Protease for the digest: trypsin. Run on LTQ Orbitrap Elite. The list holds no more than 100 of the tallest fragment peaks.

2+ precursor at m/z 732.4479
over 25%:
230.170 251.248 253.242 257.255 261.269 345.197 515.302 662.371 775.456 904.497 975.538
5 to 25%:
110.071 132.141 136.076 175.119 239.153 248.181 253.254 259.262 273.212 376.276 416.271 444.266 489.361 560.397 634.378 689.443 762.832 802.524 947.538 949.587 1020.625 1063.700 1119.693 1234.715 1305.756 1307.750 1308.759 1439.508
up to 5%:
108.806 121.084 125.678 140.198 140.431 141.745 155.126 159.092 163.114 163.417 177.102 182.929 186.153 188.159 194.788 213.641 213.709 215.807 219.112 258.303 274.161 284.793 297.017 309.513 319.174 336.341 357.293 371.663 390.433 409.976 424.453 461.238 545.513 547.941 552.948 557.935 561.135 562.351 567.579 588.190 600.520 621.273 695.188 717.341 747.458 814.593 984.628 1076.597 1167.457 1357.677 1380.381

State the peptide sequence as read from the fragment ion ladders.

A neutral mass of 1462.881 Da follows from the precursor at m/z 732.4479 with charge 2+.

y series, C-terminal end first, starting from the mass of water plus a proton (19.018):
y1 376.276: +357.258 = K(+229.16)
y2 489.361: +113.085 = L/I
y3 560.397: +71.036 = A
y4 689.443: +129.046 = E
y5 802.524: +113.081 = L/I
y6 949.587: +147.063 = F
y7 1020.625: +71.038 = A
y8 1119.693: +99.068 = V
Between the last y ion and the whole peptide (MH+): 344.20 = D with the terminal +229.16

b ions read from the N-terminal end; the starting point is a proton (1.007):
b1 345.197: +344.190 = D with the terminal +229.16
b2 444.266: +99.069 = V
b3 515.302: +71.036 = A
b4 662.371: +147.069 = F
b5 775.456: +113.085 = L/I
b6 904.497: +129.041 = E
b7 975.538: +71.041 = A
Remainder from the last b ion to MH+ minus water: 470.34 = a gap that could be K(+229.16) + L/I

So the match is [TMT6plex]-DVAFIEAIK[TMT6plex], and its mass works out to 1462.880 Da. Telling L from I takes more than these masses.

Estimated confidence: very high
Ion assignments: 230.170 intact tag, 345.197 b1, 376.276 y1, 416.271 a2, 444.266 b2, 461.238 internal AFIE, 489.361 y2, 515.302 b3, 560.397 y3, 634.378 a4, 662.371 b4, 689.443 y4, 747.458 a5, 775.456 b5, 802.524 y5, 904.497 b6, 947.538 a7, 949.587 y6, 975.538 b7, 1020.625 y7, 1119.693 y8